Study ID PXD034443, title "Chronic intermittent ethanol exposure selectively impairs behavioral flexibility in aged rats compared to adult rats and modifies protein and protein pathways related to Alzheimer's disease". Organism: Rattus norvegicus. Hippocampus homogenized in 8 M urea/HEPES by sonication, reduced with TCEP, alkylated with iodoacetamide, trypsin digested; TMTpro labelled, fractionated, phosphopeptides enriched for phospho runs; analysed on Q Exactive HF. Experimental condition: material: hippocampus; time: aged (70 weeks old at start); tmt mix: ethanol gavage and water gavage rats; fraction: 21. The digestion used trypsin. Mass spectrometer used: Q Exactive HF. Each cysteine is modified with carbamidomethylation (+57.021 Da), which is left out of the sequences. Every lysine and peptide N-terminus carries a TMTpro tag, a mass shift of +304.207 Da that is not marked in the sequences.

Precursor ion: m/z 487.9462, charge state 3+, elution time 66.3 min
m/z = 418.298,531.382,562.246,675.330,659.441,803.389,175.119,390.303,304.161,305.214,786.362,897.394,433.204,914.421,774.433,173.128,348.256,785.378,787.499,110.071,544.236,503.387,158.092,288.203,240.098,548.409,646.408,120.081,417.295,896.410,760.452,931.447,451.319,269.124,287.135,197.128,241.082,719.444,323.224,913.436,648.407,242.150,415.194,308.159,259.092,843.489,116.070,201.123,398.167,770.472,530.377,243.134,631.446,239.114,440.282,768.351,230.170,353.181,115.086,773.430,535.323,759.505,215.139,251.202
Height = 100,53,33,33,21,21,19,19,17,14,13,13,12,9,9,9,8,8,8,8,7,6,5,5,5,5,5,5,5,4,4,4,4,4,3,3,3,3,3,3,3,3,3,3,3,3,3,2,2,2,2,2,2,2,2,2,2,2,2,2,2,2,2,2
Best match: LIQQLEEER, 99%
Modifications: only the fixed ones | Cleavages seen: 8 of 8 | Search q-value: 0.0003
Peak labels: 175.119 -> y1, 304.161 -> y2, 433.204 -> y3, 562.246 -> y4, 675.330 -> y5, 803.389 -> y6, 931.447 -> y7, 418.298 -> b1, 531.382 -> b2, 659.441 -> b3, 787.499 -> b4, 158.092 -> y1-NH3, 287.135 -> y2-NH3, 415.194 -> y3-H2O, 544.236 -> y4-H2O, 785.378 -> y6-H2O, 786.362 -> y6-NH3, 913.436 -> y7-H2O, 914.421 -> y7-NH3, 770.472 -> b4-NH3, 390.303 -> a1, 503.387 -> a2, 631.446 -> a3, 759.505 -> a4, 215.139 -> internal-LE-CO, 241.082 -> internal-EE-H2O, 242.150 -> internal-IQ, 243.134 -> internal-LE, 259.092 -> internal-EE, 305.214 -> intact tag